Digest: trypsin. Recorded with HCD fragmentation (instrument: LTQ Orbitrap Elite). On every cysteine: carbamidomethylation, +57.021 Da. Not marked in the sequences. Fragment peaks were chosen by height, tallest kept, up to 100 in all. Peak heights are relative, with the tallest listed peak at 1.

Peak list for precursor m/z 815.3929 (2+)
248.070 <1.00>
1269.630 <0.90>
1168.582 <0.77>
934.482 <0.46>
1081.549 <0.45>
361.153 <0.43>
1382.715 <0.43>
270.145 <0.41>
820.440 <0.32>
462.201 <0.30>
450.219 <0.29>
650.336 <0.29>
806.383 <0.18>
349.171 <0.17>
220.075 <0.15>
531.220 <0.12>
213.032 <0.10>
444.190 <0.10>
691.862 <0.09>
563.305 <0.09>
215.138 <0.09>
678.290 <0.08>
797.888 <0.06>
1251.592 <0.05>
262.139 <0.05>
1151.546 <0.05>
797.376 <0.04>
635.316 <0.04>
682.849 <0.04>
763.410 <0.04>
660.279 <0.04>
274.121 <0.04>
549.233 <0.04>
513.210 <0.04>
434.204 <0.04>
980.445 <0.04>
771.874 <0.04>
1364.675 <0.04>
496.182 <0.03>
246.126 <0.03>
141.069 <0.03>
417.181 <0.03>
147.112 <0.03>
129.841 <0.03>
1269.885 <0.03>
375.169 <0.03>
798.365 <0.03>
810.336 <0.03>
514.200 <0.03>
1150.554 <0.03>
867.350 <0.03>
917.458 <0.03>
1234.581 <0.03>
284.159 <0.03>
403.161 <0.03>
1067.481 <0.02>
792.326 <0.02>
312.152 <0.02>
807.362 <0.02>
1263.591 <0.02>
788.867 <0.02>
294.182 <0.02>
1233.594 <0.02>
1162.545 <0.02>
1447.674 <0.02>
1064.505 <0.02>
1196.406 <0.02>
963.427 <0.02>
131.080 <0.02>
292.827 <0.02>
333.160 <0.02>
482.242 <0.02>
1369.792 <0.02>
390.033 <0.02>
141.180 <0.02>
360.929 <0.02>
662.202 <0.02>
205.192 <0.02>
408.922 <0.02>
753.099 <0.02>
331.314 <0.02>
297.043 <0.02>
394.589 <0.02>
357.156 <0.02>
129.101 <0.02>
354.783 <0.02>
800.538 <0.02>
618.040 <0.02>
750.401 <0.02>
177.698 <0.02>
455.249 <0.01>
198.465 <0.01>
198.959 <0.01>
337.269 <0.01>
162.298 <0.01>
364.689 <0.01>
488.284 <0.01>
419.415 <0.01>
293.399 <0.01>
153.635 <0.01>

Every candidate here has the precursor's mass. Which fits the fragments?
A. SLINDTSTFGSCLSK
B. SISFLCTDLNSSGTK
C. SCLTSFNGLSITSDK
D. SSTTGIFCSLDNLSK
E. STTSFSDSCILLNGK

C. The b and y ions that match come to 3 for A, 3 for B, 22 for C, 2 for D and 2 for E.

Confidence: 99%
Peak assignments:
y(1) +K: 147.112
y(2) +D: 262.139
y(3) +S: 349.171
y(4) +T: 450.219
y(5) +I: 563.305
y(6) +S: 650.336
y(8) +GL: 820.440
y(9) +N: 934.482
y(10) +F: 1081.549
y(11) +S: 1168.582
y(12) +T: 1269.630
y(12)²⁺: 635.316
y(13) +L: 1382.715
y(13)²⁺: 691.862
y(14)²⁺ +C: 771.874
b(2) +SC: 248.070
b(3) +L: 361.153
b(4) +T: 462.201
b(5) +S: 549.233
b(7) +FN: 810.336
b(9) +GL: 980.445
b(10) +S: 1067.481
y(1)-H2O: 129.101
y(9)-NH3: 917.458
y(11)-NH3: 1151.546
y(13)-H2O²⁺: 682.849
b(4)-H2O: 444.190
b(5)-H2O: 531.220
b(6)-H2O: 678.290
b(7)-H2O: 792.326
b(9)-NH3: 963.427
b(11)-H2O: 1162.545
b(12)-H2O: 1263.591
a(2): 220.075
a(3): 333.160
a(4): 434.204
p-H2O²⁺: 806.383
internal LT: 215.138
internal CL-CO: 246.126
internal CL: 274.121
internal CLT-H2O: 357.156
internal CLT: 375.169